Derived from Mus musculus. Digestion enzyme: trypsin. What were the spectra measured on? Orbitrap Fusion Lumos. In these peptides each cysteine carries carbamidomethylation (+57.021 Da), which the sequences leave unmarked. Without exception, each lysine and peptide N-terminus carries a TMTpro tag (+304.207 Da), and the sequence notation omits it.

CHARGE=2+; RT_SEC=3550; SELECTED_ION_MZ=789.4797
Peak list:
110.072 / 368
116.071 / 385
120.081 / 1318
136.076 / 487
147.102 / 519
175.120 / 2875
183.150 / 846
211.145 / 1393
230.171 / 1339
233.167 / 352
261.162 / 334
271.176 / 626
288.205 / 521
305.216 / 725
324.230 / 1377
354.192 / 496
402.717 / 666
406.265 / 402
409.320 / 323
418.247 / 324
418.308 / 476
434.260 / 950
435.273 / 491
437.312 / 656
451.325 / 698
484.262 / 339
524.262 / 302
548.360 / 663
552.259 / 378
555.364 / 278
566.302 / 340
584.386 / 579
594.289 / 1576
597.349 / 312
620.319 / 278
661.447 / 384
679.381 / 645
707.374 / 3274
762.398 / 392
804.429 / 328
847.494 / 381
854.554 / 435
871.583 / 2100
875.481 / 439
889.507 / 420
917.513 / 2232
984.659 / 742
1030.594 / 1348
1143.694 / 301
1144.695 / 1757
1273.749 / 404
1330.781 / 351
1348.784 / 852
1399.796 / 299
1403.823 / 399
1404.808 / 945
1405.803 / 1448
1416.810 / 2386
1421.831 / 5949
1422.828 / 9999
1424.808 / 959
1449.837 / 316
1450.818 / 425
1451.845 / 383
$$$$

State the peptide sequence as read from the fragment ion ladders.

The neutral mass of the precursor (m/z 789.4797, 2+) is 1576.945 Da.

y series read C-terminus first; origin at water plus a proton (19.018):
y1 175.120: +156.102 = R
y2 288.205: +113.085 = L/I
y3 435.273: +147.068 = F
y4 548.360: +113.087 = L/I
y5 661.447: +113.087 = L/I
y7 871.583: +210.136 = a gap consistent with L/I + P
y8 984.659: +113.076 = L/I
y9 1144.695: +160.036 = C(+57.02)
From the end of the y ladder to the whole peptide (MH+): 433.26 = E with the terminal +304.21

b ions in order from the N-terminus, measured from a proton (1.007):
b1 434.260: +433.253 = E with the terminal +304.21
b2 594.289: +160.029 = C(+57.02)
b3 707.374: +113.085 = L/I
b4 804.429: +97.055 = P
b5 917.513: +113.084 = L/I
b6 1030.594: +113.081 = L/I
b7 1143.694: +113.100 = L/I
Delta (MH+ - H2O - last b): 416.25 = a stretch that the mass alone does not identify

The peptide ECLPLIIFLR is the match, with a theoretical mass of 1576.934 Da. The ladders do not distinguish L from I.

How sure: 99%
What each peak is:
175.12: y1
288.21: y2
435.27: y3
548.36: y4
661.45: y5
871.58: y7
984.66: y8
1144.70: y9
434.26: b1
594.29: b2
707.37: b3
804.43: b4
917.51: b5
1030.59: b6
1143.69: b7
1403.82: b9
271.18: y2-NH3
418.25: y3-NH3
854.55: y7-NH3
406.27: a1
566.30: a2
679.38: a3
324.23: internal LPL
437.31: internal LPLI
484.26: internal CLPL
584.39: internal PLIIF
120.08: Imm-F
305.22: intact tag